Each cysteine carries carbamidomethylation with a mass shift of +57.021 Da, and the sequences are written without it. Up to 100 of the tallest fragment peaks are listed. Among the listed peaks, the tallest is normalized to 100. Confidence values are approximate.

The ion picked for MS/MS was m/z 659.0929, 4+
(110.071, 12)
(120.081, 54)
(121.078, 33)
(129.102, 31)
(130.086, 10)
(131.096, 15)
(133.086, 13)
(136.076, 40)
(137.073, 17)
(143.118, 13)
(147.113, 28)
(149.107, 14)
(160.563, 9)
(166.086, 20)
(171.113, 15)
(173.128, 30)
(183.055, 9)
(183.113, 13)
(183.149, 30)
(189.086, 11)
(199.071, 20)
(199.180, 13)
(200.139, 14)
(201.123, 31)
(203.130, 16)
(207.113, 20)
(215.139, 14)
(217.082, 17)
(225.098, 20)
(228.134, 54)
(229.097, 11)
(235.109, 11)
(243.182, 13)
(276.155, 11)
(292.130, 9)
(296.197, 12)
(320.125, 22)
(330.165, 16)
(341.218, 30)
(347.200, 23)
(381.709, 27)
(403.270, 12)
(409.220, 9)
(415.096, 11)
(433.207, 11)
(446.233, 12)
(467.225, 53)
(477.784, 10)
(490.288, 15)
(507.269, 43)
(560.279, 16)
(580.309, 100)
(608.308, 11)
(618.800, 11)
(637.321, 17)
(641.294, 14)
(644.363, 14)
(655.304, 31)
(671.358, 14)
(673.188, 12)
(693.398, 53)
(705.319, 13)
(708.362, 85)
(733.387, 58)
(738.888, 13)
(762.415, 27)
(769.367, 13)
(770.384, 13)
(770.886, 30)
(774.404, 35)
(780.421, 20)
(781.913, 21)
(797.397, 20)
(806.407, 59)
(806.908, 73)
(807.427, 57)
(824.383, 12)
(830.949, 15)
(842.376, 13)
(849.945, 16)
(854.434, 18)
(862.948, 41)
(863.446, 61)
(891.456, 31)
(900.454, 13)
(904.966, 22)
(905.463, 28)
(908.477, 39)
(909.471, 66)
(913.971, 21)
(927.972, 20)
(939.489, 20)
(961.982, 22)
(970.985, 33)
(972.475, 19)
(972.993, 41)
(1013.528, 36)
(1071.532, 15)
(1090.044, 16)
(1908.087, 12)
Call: HSLEILSELATRDPYTVAM(+15.99)TLEK
Match confidence: 0.99
Chemical formula: C115H189N29O39S | Calculated mass: 2632.3418 Da | Precursor error: +0.3 ppm | Explained intensity: 65% | Cleavages seen: 17 of 22 | Stretches of unproven order: H1-S2, L3-E4, T11-D13, T20-L21
Matched peaks:
| m/z | ion |
|---|---|
| 110.071 | H immonium |
| 129.102 | y1-H2O |
| 130.086 | y1-NH3 |
| 136.076 | Y immonium |
| 143.118 | internal VA-CO |
| 147.113 | y1 |
| 171.113 | internal VA |
| 173.128 | internal SL-CO |
| 183.113 | internal SL-H2O |
| 189.086 | internal SE-CO |
| 199.071 | internal SE-H2O |
| 201.123 | internal SL |
| 215.139 | internal TL |
| 217.082 | internal SE |
| 225.098 | b2 |
| 276.155 | y2 |
| 320.125 | internal AM(+15.99)T |
| 330.165 | internal SLE |
| 347.200 | b6 2+ |
| 381.709 | b7-H2O 2+ |
| 433.207 | internal AM(+15.99)TL |
| 446.233 | b8-H2O 2+ |
| 467.225 | b4 |
| 490.288 | y4 |
| 580.309 | b5 |
| 637.321 | y5 |
| 644.363 | y6-CH4SO |
| 693.398 | b6 |
| 708.362 | y6 |
| 733.387 | b13 2+ |
| 738.888 | y13-CH4SO 2+ |
| 762.415 | b7-H2O |
| 770.886 | y13 2+ |
| 774.404 | y14-CH4SO 2+ |
| 780.421 | b7 |
| 781.913 | b14 2+ |
| 797.397 | y14-H2O 2+ |
| 806.407 | y14 2+ |
| 806.908 | y14 2+ isotope |
| 807.427 | y7 |
| 830.949 | y15-CH4SO 2+ |
| 854.434 | b15-H2O 2+ |
| 862.948 | y15 2+ |
| 863.446 | b15 2+ |
| 891.456 | b8-H2O |
| 904.966 | b16-H2O 2+ |
| 905.463 | b16-NH3 2+ |
| 908.477 | y8 |
| 909.471 | b8 |
| 913.971 | b16 2+ |
| 961.982 | y17-H2O 2+ |
| 970.985 | y17 2+ |
| 1071.532 | y9 |

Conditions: Sampled organism(s): Arabidopsis thaliana. Sample conditions: material: aerial parts; treatment: wind 4 m/s for 5 min; genotype: MKK1-TurboID transgenic. The measurements were made on Orbitrap Fusion Lumos.